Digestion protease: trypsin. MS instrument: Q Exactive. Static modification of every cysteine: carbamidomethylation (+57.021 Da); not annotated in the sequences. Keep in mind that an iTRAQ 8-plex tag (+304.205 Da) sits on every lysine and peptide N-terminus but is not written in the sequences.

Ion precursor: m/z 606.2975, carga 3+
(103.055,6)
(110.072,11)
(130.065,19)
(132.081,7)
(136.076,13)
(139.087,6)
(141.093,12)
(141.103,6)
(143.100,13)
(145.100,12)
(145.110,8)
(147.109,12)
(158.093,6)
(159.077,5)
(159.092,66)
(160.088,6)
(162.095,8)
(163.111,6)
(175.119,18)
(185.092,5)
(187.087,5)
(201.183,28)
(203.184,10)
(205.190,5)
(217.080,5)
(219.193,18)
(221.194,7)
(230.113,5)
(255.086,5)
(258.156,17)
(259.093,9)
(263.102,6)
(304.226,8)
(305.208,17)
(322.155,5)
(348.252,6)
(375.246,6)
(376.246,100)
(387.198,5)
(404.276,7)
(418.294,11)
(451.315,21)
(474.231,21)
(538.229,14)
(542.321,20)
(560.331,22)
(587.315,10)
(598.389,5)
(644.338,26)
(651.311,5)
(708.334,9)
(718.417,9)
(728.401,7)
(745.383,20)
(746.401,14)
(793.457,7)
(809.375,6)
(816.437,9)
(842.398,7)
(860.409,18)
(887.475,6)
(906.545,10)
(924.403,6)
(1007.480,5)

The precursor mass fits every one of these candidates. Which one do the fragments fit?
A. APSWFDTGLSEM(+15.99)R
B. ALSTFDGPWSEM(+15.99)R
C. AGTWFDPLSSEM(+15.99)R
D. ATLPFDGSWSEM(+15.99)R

It's A: APSWFDTGLSEM(+15.99)R. Count the b and y ions that match: 10 for A, 4 for B, 4 for C and 4 for D.

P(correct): 99%
Peak identities:
158.093 y1-NH3
159.092 imm W
175.119 y1
258.156 y2-CH4SO
305.208 cleaved tag
322.155 y2
348.252 a1
376.246 b1
387.198 y3-CH4SO
474.231 y4-CH4SO
538.229 y4
542.321 b3-H2O
560.331 b3
587.315 y5-CH4SO
644.338 y6-CH4SO
651.311 y5
708.334 y6
718.417 a4
728.401 b4-H2O
745.383 y7-CH4SO
746.401 b4
809.375 y7
860.409 y8-CH4SO
924.403 y8
1007.480 y9-CH4SO